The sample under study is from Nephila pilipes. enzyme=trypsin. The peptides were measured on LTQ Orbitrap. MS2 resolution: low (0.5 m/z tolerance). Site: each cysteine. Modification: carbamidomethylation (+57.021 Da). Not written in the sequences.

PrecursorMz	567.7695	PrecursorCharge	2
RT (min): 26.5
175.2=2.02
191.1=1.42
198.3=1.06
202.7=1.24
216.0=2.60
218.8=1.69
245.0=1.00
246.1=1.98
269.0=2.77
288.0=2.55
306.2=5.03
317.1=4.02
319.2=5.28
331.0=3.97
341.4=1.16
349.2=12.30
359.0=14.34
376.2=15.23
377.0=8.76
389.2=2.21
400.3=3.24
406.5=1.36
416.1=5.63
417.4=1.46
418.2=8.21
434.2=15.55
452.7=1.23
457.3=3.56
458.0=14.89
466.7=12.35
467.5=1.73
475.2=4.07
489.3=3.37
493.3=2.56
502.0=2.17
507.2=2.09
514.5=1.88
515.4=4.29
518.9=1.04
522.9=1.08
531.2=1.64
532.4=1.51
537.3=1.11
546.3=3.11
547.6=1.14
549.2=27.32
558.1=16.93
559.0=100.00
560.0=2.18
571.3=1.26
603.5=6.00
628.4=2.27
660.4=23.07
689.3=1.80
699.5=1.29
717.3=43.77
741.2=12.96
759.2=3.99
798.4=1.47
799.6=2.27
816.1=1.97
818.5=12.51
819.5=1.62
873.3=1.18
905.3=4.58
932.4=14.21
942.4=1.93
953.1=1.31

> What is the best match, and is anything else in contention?
MANTGGGGLGGSR (0.99)

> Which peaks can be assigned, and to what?
y3+ at 319.2 | y4+ at 376.2 | y5+ at 489.3 | y6+ at 546.3 | y7+ at 603.5 | y8+ at 660.4 | y9+ at 717.3 | y10+ at 818.5 | y11+ at 932.4 | y11++ at 466.7 | b3+ at 317.1 | b4+ at 418.2 | b5+ at 475.2 | b9+ at 759.2 | b4-H2O+ at 400.3 | b5-H2O+ at 457.3 | b6-NH3+ at 515.4 | b8-H2O+ at 628.4 | b9-H2O+ at 741.2 | y9++ or y4-NH3+ at 359.0 | b5-NH3+ or y11-H2O++ at 458.0 | parent-H2O++ at 559.0 | y10+ isotope at 819.5

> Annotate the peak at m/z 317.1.
The peak at m/z 317.1 is assigned to b3+, which represents the first 3 residues (MAN), charge 1+.

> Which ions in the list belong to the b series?
b3, b4, b5 and b9.

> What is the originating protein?
Uncharacterized protein (NPIL_72661, A0A8X6MMH5), residues 817 to 829.

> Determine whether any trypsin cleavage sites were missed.
None present.